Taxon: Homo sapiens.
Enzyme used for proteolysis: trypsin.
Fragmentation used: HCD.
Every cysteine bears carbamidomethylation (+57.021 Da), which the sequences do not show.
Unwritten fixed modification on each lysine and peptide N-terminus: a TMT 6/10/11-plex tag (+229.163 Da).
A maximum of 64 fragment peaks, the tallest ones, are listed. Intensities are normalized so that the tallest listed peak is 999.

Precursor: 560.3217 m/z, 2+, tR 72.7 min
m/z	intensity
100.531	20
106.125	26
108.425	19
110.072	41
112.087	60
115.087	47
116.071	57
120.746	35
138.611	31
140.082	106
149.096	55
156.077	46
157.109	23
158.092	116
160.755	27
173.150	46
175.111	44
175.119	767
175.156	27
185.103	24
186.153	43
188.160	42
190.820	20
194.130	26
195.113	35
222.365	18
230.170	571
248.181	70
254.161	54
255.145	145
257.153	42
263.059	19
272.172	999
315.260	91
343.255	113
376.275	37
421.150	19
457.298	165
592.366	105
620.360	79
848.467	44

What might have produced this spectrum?
- LNYLDPR (very strong)

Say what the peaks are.
mz,ion
112.087,Imm-R-NH3
157.109,y1-H2O
158.092,y1-NH3
175.119,y1
230.170,cleaved tag
254.161,y2-H2O
255.145,y2-NH3
272.172,y2
315.260,a1
343.255,b1
457.298,b2
592.366,a3
620.360,b3
848.467,b5

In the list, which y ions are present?
y1 and y2.

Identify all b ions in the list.
b1, b2, b3 and b5.

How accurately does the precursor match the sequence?
Referenced to the computed m/z of 560.3216, the error is +0.1 ppm.